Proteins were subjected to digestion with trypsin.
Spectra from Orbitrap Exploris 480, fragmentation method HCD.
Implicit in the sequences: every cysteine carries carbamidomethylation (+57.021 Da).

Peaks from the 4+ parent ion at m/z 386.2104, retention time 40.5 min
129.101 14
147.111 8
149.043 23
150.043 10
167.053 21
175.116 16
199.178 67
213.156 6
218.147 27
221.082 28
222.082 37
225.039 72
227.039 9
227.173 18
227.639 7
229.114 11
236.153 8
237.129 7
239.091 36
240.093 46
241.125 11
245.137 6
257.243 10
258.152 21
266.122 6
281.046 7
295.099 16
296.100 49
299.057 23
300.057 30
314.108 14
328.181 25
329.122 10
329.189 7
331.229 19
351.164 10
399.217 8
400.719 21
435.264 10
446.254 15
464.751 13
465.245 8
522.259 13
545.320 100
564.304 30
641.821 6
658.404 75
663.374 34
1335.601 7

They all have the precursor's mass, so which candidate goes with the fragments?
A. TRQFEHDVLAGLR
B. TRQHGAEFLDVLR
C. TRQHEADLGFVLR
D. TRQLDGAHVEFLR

Final answer: D, TRQLDGAHVEFLR. A count of matched b and y ions gives 2 for A, 3 for B, 2 for C and 8 for D.

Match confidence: 99%
Peak identities: 175.116 [y1], 435.264 [y3], 564.304 [y4], 663.374 [y5], 400.719 [y6^2], 464.751 [y8^2], 522.259 [y9^2], 258.152 [b2], 241.125 [b2-17]